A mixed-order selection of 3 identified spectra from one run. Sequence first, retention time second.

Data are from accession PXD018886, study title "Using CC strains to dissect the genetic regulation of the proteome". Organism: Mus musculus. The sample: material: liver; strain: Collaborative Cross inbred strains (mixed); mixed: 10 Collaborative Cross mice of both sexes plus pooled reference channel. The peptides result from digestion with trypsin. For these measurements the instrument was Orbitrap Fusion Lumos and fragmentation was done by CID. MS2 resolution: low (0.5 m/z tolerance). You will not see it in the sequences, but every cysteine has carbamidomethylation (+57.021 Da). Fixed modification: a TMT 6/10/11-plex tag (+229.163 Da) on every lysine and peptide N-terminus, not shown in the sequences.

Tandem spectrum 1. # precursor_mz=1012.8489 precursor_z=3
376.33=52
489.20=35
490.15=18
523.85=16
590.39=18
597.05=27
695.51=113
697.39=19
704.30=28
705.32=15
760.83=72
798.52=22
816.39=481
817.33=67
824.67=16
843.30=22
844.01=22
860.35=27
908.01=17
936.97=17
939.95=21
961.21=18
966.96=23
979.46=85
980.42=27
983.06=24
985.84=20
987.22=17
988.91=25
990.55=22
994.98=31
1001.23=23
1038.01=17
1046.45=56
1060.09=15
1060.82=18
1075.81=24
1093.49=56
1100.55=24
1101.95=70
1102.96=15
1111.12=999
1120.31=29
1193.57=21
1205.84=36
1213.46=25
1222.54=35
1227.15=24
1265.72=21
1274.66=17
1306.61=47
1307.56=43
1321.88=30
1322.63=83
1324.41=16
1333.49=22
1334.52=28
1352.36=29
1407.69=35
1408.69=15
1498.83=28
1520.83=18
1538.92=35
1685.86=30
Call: PAVEAYGEFLTMFEENYPETLK
Match confidence: 99%
Annotated peaks:
376.33=52 = y1+
489.20=35 = y2+
490.15=18 = ?
523.85=16 = ?
590.39=18 = ?
597.05=27 = ?
695.51=113 = b11-H2O++
697.39=19 = ?
704.30=28 = b11++
705.32=15 = ?
760.83=72 = b12-H2O++
798.52=22 = ?
816.39=481 = y5+
817.33=67 = y5+ isotope
824.67=16 = ?
843.30=22 = ?
844.01=22 = ?
860.35=27 = b6+
908.01=17 = ?
936.97=17 = ?
939.95=21 = ?
961.21=18 = ?
966.96=23 = ?
979.46=85 = y6+
980.42=27 = y6+ isotope
983.06=24 = ?
985.84=20 = ?
987.22=17 = ?
988.91=25 = ?
990.55=22 = ?
994.98=31 = ?
1001.23=23 = ?
1038.01=17 = ?
1046.45=56 = b8+
1060.09=15 = ?
1060.82=18 = ?
1075.81=24 = ?
1093.49=56 = y7+
1100.55=24 = ?
1101.95=70 = b17-H2O++
1102.96=15 = ?
1111.12=999 = b17++
1120.31=29 = ?
1193.57=21 = b9+
1205.84=36 = ?
1213.46=25 = ?
1222.54=35 = y8+
1227.15=24 = ?
1265.72=21 = ?
1274.66=17 = ?
1306.61=47 = b10+
1307.56=43 = b10+ isotope
1321.88=30 = ?
1322.63=83 = b21-H2O++ or b21-NH3++
1324.41=16 = ?
1333.49=22 = ?
1334.52=28 = y9-NH3+
1352.36=29 = ?
1407.69=35 = b11+
1408.69=15 = b11+ isotope
1498.83=28 = y10+
1520.83=18 = ?
1538.92=35 = ?
1685.86=30 = b13+
Retention time: 140.1 min

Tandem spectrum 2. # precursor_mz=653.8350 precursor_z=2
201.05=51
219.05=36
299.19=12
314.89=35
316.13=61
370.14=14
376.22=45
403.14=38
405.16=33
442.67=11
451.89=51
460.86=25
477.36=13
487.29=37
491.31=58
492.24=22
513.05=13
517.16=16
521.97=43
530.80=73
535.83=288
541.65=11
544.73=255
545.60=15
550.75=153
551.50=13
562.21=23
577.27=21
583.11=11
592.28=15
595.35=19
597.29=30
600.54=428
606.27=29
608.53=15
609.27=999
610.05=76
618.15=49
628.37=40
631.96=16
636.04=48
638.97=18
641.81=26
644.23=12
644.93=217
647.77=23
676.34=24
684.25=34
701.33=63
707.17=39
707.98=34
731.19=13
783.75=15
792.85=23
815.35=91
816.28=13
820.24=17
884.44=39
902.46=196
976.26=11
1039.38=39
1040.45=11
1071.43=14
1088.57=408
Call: AWITNSWEA
Match confidence: 99%
Annotated peaks:
201.05=51 = y2-H2O+
219.05=36 = y2+
299.19=12 = ?
314.89=35 = ?
316.13=61 = ?
370.14=14 = ?
376.22=45 = ?
403.14=38 = ?
405.16=33 = y3+
442.67=11 = ?
451.89=51 = ?
460.86=25 = ?
477.36=13 = ?
487.29=37 = b2+
491.31=58 = ?
492.24=22 = ?
513.05=13 = ?
517.16=16 = ?
521.97=43 = ?
530.80=73 = ?
535.83=288 = ?
541.65=11 = ?
544.73=255 = ?
545.60=15 = ?
550.75=153 = ?
551.50=13 = ?
562.21=23 = ?
577.27=21 = ?
583.11=11 = ?
592.28=15 = ?
595.35=19 = ?
597.29=30 = ?
600.54=428 = b3+
606.27=29 = y5+
608.53=15 = ?
609.27=999 = ?
610.05=76 = ?
618.15=49 = ?
628.37=40 = ?
631.96=16 = ?
636.04=48 = ?
638.97=18 = ?
641.81=26 = ?
644.23=12 = ?
644.93=217 = p-H2O++
647.77=23 = ?
676.34=24 = ?
684.25=34 = ?
701.33=63 = b4+
707.17=39 = y6+
707.98=34 = ?
731.19=13 = ?
783.75=15 = ?
792.85=23 = ?
815.35=91 = b5+
816.28=13 = b5+ isotope
820.24=17 = ?
884.44=39 = b6-H2O+
902.46=196 = b6+
976.26=11 = ?
1039.38=39 = ?
1040.45=11 = ?
1071.43=14 = ?
1088.57=408 = b7+
Retention time: 61.9 min

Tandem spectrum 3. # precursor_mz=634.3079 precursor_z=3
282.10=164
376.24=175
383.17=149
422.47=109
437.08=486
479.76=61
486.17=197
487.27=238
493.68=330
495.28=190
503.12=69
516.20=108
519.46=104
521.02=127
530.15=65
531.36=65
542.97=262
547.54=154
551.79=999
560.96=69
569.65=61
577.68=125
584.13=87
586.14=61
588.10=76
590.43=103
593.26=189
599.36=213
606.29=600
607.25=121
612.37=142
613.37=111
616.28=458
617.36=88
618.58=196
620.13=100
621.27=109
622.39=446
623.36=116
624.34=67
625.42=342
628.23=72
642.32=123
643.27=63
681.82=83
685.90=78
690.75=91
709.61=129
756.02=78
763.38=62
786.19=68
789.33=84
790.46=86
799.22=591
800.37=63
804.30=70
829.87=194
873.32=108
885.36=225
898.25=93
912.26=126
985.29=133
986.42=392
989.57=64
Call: FAASPTGQLYDMFHS
Match confidence: 99%
Annotated peaks:
282.10=164 = ?
376.24=175 = ?
383.17=149 = ?
422.47=109 = b7-H2O++
437.08=486 = ?
479.76=61 = ?
486.17=197 = ?
487.27=238 = ?
493.68=330 = ?
495.28=190 = b8++
503.12=69 = y4-H2O+
516.20=108 = ?
519.46=104 = b3+
521.02=127 = y8++ or y4+
530.15=65 = ?
531.36=65 = ?
542.97=262 = b9-H2O++
547.54=154 = ?
551.79=999 = b9++
560.96=69 = ?
569.65=61 = ?
577.68=125 = ?
584.13=87 = ?
586.14=61 = ?
588.10=76 = ?
590.43=103 = ?
593.26=189 = ?
599.36=213 = ?
606.29=600 = b4+
607.25=121 = b4+ isotope
612.37=142 = ?
613.37=111 = ?
616.28=458 = ?
617.36=88 = ?
618.58=196 = ?
620.13=100 = ?
621.27=109 = ?
622.39=446 = ?
623.36=116 = ?
624.34=67 = ?
625.42=342 = ?
628.23=72 = ?
642.32=123 = ?
643.27=63 = ?
681.82=83 = ?
685.90=78 = ?
690.75=91 = b11++
709.61=129 = ?
756.02=78 = ?
763.38=62 = ?
786.19=68 = ?
789.33=84 = ?
790.46=86 = ?
799.22=591 = y6+
800.37=63 = y6+ isotope
804.30=70 = b6+
829.87=194 = b13++
873.32=108 = ?
885.36=225 = ?
898.25=93 = ?
912.26=126 = y7+
985.29=133 = ?
986.42=392 = ?
989.57=64 = b8+
Retention time: 86.5 min